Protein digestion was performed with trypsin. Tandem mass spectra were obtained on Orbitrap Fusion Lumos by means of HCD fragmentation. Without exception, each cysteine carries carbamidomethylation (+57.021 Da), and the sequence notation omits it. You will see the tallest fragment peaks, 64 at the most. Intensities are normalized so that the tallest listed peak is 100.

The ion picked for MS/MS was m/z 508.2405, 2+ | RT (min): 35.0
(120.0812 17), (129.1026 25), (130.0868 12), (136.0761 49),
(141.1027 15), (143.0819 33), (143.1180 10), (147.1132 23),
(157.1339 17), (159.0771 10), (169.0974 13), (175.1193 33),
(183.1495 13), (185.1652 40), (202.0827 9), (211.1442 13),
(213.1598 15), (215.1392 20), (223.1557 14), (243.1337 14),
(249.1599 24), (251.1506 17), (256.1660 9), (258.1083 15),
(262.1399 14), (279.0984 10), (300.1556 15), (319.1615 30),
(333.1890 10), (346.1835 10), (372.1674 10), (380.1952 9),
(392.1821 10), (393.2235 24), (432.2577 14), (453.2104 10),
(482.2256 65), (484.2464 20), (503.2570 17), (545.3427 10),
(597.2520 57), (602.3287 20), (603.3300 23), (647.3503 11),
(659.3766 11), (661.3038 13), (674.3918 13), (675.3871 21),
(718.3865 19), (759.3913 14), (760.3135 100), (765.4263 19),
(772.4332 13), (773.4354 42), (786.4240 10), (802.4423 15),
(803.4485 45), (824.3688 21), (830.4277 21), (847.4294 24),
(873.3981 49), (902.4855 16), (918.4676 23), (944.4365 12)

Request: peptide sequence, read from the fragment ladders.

Precursor at m/z 508.2405 and 2+, hence neutral mass 1014.466 Da.

y series, reading in from the C-terminus, initial value water plus a proton (19.018):
y1 147.1132: +128.0954 = K
y2 262.1399: +115.0267 = D
y3 319.1615: +57.0216 = G
y4 482.2256: +163.0641 = Y
y5 597.2520: +115.0264 = D
y6 760.3135: +163.0615 = Y
y7 873.3981: +113.0846 = L/I
y8 944.4365: +71.0384 = A
Between the last y ion and the whole peptide (MH+): 71.04 = A

b ions, from the N-terminus, starting at a proton (1.007):
b2 143.0819: +142.0746 = tentatively A + A
b3 256.1660: +113.0841 = L/I

With a calculated mass of 1014.466 Da, AALYDYGDK is the matched peptide. The mass differences alone cannot distinguish L from I.

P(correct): 99%
Fragment assignments: 129.1026 -> y1-18 | 130.0868 -> y1-17 | 136.0761 -> imm(Y) | 143.0819 -> b2 | 147.1132 -> y1 | 256.1660 -> b3 | 262.1399 -> y2 | 319.1615 -> y3 | 392.1821 -> internal LYD | 482.2256 -> y4 | 597.2520 -> y5 | 760.3135 -> y6 | 873.3981 -> y7 | 944.4365 -> y8
Probable second peptide in the scan: LEGLVGEAAR [z=2] - 175.1193 -> y1 | 243.1337 -> b2 | 300.1556 -> b3 | 503.2570 -> y5 | 602.3287 -> y6 | 772.4332 -> y8